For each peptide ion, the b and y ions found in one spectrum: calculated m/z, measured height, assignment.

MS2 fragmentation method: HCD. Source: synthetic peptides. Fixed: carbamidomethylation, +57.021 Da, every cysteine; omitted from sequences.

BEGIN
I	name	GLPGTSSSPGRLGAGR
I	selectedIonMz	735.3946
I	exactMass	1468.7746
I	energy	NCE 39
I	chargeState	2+
m/z 171.113 intensité 4 "b2"
m/z 175.119 intensité 18 "y1"
m/z 232.140 intensité 3 "y2"
m/z 303.178 intensité 2 "y3"
m/z 360.199 intensité 8 "y4"
m/z 392.233 intensité 7 "y8^2+"
m/z 435.749 intensité 3 "y9^2+"
m/z 473.283 intensité 11 "y5"
m/z 479.265 intensité 3 "y10^2+"
m/z 522.781 intensité 4 "y11^2+"
m/z 573.305 intensité 3 "y12^2+"
m/z 601.815 intensité 3 "y13^2+"
m/z 650.342 intensité 100 "y14^2+"
m/z 706.884 intensité 4 "y15^2+"
m/z 783.458 intensité 5 "y8"
m/z 870.490 intensité 3 "y9"
m/z 957.522 intensité 3 "y10"
m/z 997.506 intensité 2 "b11"
m/z 1044.554 intensité 3 "y11"
m/z 1145.602 intensité 2 "y12"
m/z 1167.612 intensité 3 "b13"
m/z 1202.624 intensité 3 "y13"
m/z 1238.649 intensité 1 "b14"
m/z 1295.670 intensité 2 "b15"
m/z 1299.676 intensité 3 "y14"
END

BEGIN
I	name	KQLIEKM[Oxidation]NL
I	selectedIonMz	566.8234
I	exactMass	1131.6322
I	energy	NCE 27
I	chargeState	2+
m/z 132.102 intensité 4 "y1"
m/z 246.145 intensité 34 "y2"
m/z 257.161 intensité 32 "b2"
m/z 370.245 intensité 51 "b3"
m/z 382.205 intensité 2 "y6^2+"
m/z 393.180 intensité 32 "y3"
m/z 444.255 intensité 10 "b7^2+"
m/z 483.329 intensité 59 "b4"
m/z 501.276 intensité 73 "b8^2+"
m/z 502.776 intensité 18 "y8^2+"
m/z 521.275 intensité 46 "y4"
m/z 612.372 intensité 48 "b5"
m/z 650.318 intensité 71 "y5"
m/z 740.466 intensité 38 "b6"
m/z 763.402 intensité 56 "y6"
m/z 876.486 intensité 100 "y7"
m/z 887.502 intensité 15 "b7"
m/z 1001.545 intensité 1 "b8"
m/z 1004.544 intensité 51 "y8"
END

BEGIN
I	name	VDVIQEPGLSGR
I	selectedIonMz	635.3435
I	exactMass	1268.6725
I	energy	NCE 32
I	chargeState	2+
m/z 175.119 intensité 2 "y1"
m/z 215.103 intensité 25 "b2"
m/z 232.140 intensité 2 "y2"
m/z 293.669 intensité 6 "y6^2+"
m/z 314.171 intensité 55 "b3"
m/z 319.172 intensité 6 "y3"
m/z 422.220 intensité 2 "y8^2+"
m/z 427.255 intensité 7 "b4"
m/z 432.257 intensité 2 "y4"
m/z 478.762 intensité 2 "y9^2+"
m/z 489.278 intensité 4 "y5"
m/z 555.314 intensité 2 "b5"
m/z 586.331 intensité 100 "y6"
m/z 684.356 intensité 3 "b6"
m/z 715.373 intensité 40 "y7"
m/z 843.432 intensité 72 "y8"
m/z 956.516 intensité 30 "y9"
m/z 1055.584 intensité 5 "y10"
m/z 1170.611 intensité 5 "y11"
END

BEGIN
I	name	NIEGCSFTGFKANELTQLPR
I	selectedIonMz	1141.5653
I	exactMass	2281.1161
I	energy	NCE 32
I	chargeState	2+
m/z 175.119 intensité 25 "y1"
m/z 228.134 intensité 47 "b2"
m/z 272.172 intensité 34 "y2"
m/z 357.177 intensité 36 "b3"
m/z 385.256 intensité 37 "y3"
m/z 614.362 intensité 33 "y5"
m/z 727.446 intensité 41 "y6"
m/z 963.481 intensité 100 "y17^2+"
m/z 970.532 intensité 38 "y8"
m/z 1028.002 intensité 85 "y18^2+"
m/z 1041.569 intensité 75 "y9"
m/z 1169.664 intensité 42 "y10"
m/z 1316.732 intensité 31 "y11"
m/z 1373.754 intensité 80 "y12"
m/z 1474.801 intensité 48 "y13"
m/z 1621.870 intensité 29 "y14"
END

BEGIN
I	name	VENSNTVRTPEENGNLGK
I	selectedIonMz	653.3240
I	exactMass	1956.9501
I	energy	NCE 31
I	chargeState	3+
m/z 147.113 intensité 3 "y1"
m/z 204.134 intensité 13 "y2"
m/z 229.118 intensité 37 "b2"
m/z 317.218 intensité 7 "y3"
m/z 343.161 intensité 4 "b3"
m/z 430.193 intensité 2 "b4"
m/z 431.261 intensité 1 "y4"
m/z 450.730 intensité 1 "b8^2+"
m/z 479.235 intensité 4 "y9^2+"
m/z 488.283 intensité 3 "y5"
m/z 501.254 intensité 1 "b9^2+"
m/z 544.236 intensité 1 "b5"
m/z 602.326 intensité 4 "y6"
m/z 607.810 intensité 9 "y11^2+"
m/z 657.344 intensité 11 "y12^2+"
m/z 707.868 intensité 17 "y13^2+"
m/z 731.368 intensité 4 "y7"
m/z 764.889 intensité 20 "y14^2+"
m/z 808.405 intensité 29 "y15^2+"
m/z 860.411 intensité 2 "y8"
m/z 865.427 intensité 100 "y16^2+"
m/z 900.453 intensité 1 "b8"
m/z 929.948 intensité 38 "y17^2+"
m/z 957.464 intensité 8 "y9"
m/z 1001.501 intensité 1 "b9"
m/z 1058.511 intensité 2 "y10"
m/z 1214.612 intensité 2 "y11"
END

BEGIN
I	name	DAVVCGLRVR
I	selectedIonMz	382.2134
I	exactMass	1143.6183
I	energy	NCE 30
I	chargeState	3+
m/z 175.119 intensité 28 "y1"
m/z 187.071 intensité 21 "b2"
m/z 274.187 intensité 2 "y2"
m/z 286.140 intensité 2 "b3"
m/z 300.701 intensité 6 "y5^2+"
m/z 380.716 intensité 39 "y6^2+"
m/z 430.250 intensité 100 "y7^2+"
m/z 479.784 intensité 86 "y8^2+"
m/z 515.303 intensité 7 "y9^2+"
m/z 600.394 intensité 16 "y5"
m/z 760.425 intensité 7 "y6"
END

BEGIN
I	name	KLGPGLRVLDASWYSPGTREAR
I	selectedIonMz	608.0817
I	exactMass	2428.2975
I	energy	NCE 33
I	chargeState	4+
m/z 175.119 intensité 11 "y1"
m/z 242.186 intensité 6 "b2"
m/z 246.156 intensité 20 "y2"
m/z 266.154 intensité 1 "y4^2+"
m/z 299.208 intensité 2 "b3"
m/z 316.677 intensité 1 "y5^2+"
m/z 361.737 intensité 1 "b7^2+"
m/z 375.199 intensité 1 "y3"
m/z 393.714 intensité 5 "y7^2+"
m/z 411.271 intensité 1 "b8^2+"
m/z 437.230 intensité 4 "y8^2+"
m/z 467.813 intensité 1 "b9^2+"
m/z 518.762 intensité 7 "y9^2+"
m/z 525.327 intensité 3 "b10^2+"
m/z 531.300 intensité 1 "y4"
m/z 611.802 intensité 4 "y10^2+"
m/z 621.987 intensité 1 "y16^3+"
m/z 655.318 intensité 4 "y11^2+"
m/z 659.682 intensité 1 "y17^3+"
m/z 678.689 intensité 2 "y18^3+"
m/z 690.836 intensité 20 "y12^2+"
m/z 697.401 intensité 1 "b13^2+"
m/z 711.040 intensité 15 "y19^3+"
m/z 728.724 intensité 1 "b20^3+"
m/z 730.047 intensité 100 "y20^3+"
m/z 748.350 intensité 3 "y13^2+"
m/z 767.741 intensité 60 "y21^3+"
m/z 786.422 intensité 1 "y7"
m/z 804.892 intensité 2 "y14^2+"
m/z 854.426 intensité 2 "y15^2+"
m/z 873.454 intensité 1 "y8"
END